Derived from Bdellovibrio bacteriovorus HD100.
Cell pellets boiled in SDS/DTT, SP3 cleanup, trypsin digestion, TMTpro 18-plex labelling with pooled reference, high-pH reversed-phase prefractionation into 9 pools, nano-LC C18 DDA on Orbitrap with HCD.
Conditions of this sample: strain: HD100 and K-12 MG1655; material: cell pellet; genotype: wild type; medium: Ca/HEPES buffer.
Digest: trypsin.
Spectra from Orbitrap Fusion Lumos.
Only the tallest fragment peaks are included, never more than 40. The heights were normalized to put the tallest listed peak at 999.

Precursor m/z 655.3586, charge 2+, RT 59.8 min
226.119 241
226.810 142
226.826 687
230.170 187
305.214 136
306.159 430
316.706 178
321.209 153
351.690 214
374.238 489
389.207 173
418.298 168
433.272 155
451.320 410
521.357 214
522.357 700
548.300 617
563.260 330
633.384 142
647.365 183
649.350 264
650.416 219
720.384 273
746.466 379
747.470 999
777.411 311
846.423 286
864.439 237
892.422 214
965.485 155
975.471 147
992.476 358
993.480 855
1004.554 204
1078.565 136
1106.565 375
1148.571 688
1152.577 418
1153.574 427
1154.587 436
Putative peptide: [TMTpro]-LSIEGAEMR [probable]
Chemical formula: C49[13C]7H97N13[15N]2O18S | Theoretical neutral mass: 1308.7032 Da | Precursor mass error: -0.4 ppm | Intensity explained: 11% | Bonds covered: 3 of 8 | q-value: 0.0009 | Precursor neutral mass: 1308.703 Da | Residues the ladder does not order: S2-E4, G5-E7, M8-R9
Annotated peaks:
305.214 tag ion
306.159 y2+
418.298 b1+
563.260 y5+
892.422 y8+
1004.554 b7+
Likely co-fragmented peptide: [TMTpro]-QDTAGSELLPQAK[TMTpro] [z=3] - y1+ 451.320, y2+ 522.357, b2+ 548.300, b3+ 649.350, y3+ 650.416, b4+ 720.384, y4+ 747.470, b6+ 864.439, b7+ 993.480, b8+ 1106.565